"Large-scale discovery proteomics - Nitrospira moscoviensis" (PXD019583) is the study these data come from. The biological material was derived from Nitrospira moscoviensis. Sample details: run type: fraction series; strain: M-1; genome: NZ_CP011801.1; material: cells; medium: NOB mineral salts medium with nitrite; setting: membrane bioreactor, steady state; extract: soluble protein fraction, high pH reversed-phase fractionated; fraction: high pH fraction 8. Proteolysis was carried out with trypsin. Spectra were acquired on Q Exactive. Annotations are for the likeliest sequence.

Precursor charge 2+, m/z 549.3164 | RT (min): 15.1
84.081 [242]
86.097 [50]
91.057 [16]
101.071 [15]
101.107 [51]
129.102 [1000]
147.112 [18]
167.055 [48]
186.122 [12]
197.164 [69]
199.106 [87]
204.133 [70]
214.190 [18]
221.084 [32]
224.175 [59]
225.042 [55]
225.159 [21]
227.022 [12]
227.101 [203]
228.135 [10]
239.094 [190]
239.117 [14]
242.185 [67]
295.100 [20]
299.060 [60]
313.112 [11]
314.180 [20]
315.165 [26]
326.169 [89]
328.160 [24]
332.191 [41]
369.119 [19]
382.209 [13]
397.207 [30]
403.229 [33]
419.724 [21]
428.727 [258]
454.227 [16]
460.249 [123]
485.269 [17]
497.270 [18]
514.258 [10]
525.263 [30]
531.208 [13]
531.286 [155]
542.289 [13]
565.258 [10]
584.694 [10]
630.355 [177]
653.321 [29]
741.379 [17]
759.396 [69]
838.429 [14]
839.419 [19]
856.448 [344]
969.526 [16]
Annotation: 147.112 is y1 +K; 204.133 is y2 +G; 332.191 is y3 +Q; 403.229 is y4 +A; 460.249 is y5 +G; 531.286 is y6 +A; 630.355 is y7 +V; 759.396 is y8 +E; 856.448 is y9 +P; 428.727 is y9++; 969.526 is y10 +L; 485.269 is y10++; 242.185 is b2 +KL; 129.102 is y1-H2O; 186.122 is y2-H2O; 314.180 is y3-H2O; 315.165 is y3-NH3; 514.258 is y6-NH3; 741.379 is y8-H2O; 838.429 is y9-H2O; 839.419 is y9-NH3; 419.724 is y9-H2O++; 224.175 is b2-H2O; 225.159 is b2-NH3; 101.107 is a1; 214.190 is a2; 199.106 is int(PE-CO); 227.101 is int(PE); 228.135 is int(VAG); 326.169 is int(PEV); 328.160 is int(AGAQ); 397.207 is int(PEVA); 454.227 is int(PEVAG); 525.263 is int(PEVAGA); 84.081 is imm K-NH3; 86.097 is imm L/I; 101.071 is imm Q
Peptide call: KLPEVAGAQGK
Match probability: 90%
Runners-up: nothing close
Mods: none; Precursor mass error: -5.3 ppm; Intensity explained: 84%; Bond coverage: 10 of 10; Observed mass: 1096.618 Da